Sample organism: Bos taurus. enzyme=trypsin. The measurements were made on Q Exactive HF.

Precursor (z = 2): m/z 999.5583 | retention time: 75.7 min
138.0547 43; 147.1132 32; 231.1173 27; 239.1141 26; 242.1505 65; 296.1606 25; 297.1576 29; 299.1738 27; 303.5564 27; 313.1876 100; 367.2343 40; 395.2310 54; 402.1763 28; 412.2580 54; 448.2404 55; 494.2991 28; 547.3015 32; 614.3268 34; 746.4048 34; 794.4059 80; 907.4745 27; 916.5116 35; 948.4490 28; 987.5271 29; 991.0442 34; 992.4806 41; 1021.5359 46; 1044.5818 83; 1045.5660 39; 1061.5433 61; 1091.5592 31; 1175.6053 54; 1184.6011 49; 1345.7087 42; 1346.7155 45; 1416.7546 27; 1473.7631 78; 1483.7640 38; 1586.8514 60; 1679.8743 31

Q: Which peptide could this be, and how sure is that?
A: QLAVLGAGLMGAGIAQVSVDK [very strong]

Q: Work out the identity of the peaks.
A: [(147.1132, "y1"), (448.2404, "y4"), (547.3015, "y5"), (746.4048, "y7"), (916.5116, "y9"), (1044.5818, "y11"), (1175.6053, "y12"), (1345.7087, "y14"), (1416.7546, "y15"), (1473.7631, "y16"), (1586.8514, "y17"), (242.1505, "b2"), (313.1876, "b3"), (412.2580, "b4"), (296.1606, "b3-NH3"), (395.2310, "b4-NH3"), (991.0442, "parent-NH3 2+"), (299.1738, "AQV internal"), (1346.7155, "y14 isotope")]

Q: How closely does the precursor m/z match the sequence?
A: The expected m/z is 999.5562, making the error +2.1 ppm.